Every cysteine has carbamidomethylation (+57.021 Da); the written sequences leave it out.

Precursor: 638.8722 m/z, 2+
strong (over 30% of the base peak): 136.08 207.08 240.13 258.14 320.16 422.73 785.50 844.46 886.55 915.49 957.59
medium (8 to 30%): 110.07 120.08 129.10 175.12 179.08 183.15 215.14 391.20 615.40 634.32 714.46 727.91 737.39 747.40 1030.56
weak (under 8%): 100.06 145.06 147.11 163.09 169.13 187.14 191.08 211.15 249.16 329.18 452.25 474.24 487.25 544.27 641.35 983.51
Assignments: 136.08: imm Y | 175.12: y1 | 179.08: a1 | 207.08: b1 | 320.16: b2 | 391.20: b3 | 474.24: b4-H2O | 615.40: y5 | 714.46: y6 | 785.50: y7 | 886.55: y8 | 957.59: y9
Suggested sequence: [Carbamyl]-YLATAVVVNKR
Estimated probability: 85%
Modified residues: carbamylation on the N-terminus; Formula: C57H97N17O16; Matched intensity: 38%; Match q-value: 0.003; Observed mass: 1275.730 Da

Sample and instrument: The sample was digested using trypsin. The data come from Q Exactive.